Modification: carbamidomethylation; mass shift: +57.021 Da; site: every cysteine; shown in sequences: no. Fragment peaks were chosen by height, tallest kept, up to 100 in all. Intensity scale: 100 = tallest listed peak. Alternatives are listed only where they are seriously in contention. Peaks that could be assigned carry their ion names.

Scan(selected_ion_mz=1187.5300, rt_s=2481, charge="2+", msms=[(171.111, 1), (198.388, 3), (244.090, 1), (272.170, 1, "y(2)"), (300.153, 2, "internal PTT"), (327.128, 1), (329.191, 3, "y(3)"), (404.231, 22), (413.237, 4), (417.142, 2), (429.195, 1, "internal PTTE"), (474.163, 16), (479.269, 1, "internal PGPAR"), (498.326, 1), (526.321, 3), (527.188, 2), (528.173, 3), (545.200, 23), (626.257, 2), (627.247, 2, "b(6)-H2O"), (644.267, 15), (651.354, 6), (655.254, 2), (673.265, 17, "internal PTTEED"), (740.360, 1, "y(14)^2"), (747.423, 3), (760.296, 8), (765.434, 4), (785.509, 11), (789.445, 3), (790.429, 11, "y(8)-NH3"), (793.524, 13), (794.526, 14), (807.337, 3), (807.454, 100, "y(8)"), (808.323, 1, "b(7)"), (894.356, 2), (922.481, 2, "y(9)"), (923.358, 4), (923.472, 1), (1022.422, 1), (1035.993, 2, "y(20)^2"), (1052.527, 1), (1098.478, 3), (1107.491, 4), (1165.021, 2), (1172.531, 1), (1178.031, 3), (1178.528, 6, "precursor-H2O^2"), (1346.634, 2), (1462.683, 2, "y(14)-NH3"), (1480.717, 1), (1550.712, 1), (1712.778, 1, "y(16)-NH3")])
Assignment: [+43.0058]-MENGAVYSPTTEEDPGPARGPR
How sure: strong
Formula: C98H152N30O37S
Theoretical neutral mass: 2373.0655 Da
Error: -8.5 ppm
Protein: CKLF-like MARVEL transmembrane domain-containing protein 6 (CMTM6, Q9NX76)
Position in protein: 1-22
Order not fixed by the main ion series: M1-E2, N3-Y7, P9-E13, P15-R19, P21-R22

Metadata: Source organism: Homo sapiens. Proteins were subjected to digestion with trypsin. How were the ions fragmented? By HCD.